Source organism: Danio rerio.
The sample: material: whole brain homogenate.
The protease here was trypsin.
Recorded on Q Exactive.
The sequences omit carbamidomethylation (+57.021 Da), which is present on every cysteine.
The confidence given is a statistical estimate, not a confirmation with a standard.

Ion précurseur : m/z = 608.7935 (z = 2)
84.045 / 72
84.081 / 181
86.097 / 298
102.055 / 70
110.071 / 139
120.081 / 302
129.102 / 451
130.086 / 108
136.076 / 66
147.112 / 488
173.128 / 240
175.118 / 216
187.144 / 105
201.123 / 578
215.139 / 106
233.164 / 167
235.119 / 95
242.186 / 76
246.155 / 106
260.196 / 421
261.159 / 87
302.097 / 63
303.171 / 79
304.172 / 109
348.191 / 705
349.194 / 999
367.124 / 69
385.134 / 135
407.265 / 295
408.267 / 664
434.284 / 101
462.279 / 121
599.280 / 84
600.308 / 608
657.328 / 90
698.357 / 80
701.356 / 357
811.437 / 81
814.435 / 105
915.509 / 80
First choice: EGDTLTPEQAR
Probability: 99%
Alternatives: none close
Precursor mass error: -0.6 ppm; Explained intensity: 22%; Cleavages seen: 6 of 10; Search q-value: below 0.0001; Protein match: Ribosome assembly factor mrt4 (mrto4, Q568C9); Protein positions: 178-188; Neutral mass: 1215.572 Da; Residues the ladder does not order: E1-D3, P7-Q9
Marked peaks: 84.045 = immonium E-H2O | 86.097 = immonium L/I | 102.055 = a1 | 175.118 = y1 | 246.155 = y2 | 302.097 = b3 | 385.134 = b4-H2O | 600.308 = y5 | 701.356 = y6 | 814.435 = y7